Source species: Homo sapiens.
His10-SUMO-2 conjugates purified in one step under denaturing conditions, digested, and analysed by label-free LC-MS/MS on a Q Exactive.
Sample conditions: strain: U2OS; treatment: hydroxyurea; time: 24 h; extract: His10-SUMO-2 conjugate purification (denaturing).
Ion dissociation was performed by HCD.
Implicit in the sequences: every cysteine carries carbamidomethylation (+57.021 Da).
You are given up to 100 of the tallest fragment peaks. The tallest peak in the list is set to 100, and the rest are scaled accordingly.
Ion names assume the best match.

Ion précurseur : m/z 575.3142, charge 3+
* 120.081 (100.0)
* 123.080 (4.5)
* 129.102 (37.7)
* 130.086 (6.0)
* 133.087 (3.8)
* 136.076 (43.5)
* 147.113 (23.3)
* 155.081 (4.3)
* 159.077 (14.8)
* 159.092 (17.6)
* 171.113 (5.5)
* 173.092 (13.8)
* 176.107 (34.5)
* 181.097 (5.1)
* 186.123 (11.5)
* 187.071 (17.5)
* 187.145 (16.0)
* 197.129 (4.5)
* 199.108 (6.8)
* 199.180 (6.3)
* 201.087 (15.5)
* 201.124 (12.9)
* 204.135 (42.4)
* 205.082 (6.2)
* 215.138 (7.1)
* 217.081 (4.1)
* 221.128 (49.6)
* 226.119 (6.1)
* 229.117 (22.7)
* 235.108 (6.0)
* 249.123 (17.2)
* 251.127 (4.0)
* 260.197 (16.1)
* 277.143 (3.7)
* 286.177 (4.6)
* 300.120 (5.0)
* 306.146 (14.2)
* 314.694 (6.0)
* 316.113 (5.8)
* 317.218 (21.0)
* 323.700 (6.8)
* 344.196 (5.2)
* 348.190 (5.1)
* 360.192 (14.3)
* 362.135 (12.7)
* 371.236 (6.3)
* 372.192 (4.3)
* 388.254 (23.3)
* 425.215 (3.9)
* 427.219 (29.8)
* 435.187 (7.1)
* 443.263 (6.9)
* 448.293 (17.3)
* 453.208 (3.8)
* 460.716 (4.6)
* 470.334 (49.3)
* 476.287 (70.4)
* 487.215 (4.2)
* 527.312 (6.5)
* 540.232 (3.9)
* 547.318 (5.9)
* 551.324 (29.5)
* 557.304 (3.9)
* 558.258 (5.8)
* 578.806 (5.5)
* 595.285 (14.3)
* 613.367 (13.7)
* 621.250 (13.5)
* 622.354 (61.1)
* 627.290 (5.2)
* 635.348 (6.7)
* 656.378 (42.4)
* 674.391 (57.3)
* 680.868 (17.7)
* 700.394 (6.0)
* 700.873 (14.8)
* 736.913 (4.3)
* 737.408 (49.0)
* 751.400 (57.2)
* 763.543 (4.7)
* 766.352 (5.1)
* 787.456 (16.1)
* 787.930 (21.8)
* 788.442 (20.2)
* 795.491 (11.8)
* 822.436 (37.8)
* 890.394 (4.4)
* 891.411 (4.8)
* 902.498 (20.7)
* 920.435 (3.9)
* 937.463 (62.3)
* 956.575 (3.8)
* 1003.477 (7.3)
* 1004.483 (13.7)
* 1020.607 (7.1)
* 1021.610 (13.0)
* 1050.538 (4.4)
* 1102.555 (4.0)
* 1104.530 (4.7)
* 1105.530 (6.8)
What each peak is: y1 +K (147.113), y2 +G (204.135), y3 +I (317.218), y4 +A (388.254), y5 +Y (551.324), y6 +A (622.354), y7 +E (751.400), y8 +A (822.436), y9 +D (937.463), y10 +I (1050.538), b4 (476.287), b6 +PT (674.391), b8 +ID (902.498), y1-18 (129.102), y1-17 (130.086), y2-18 (186.123), y9-17 (920.435), y9-17(2+) (460.716), b6-18 (656.378), b11-17(2+) (578.806), a4 (448.293), internal AYA (306.146), internal DAE (316.113), internal YAI (348.190), internal PTID (427.219), internal AEAY (435.187), imm(Y) (136.076)
Possible identities: {"KYAIPTIDAEAYAIGK": "99%"}
Bond coverage: 11 of 15
Organism: Homo sapiens
Neutral mass: 1722.921 Da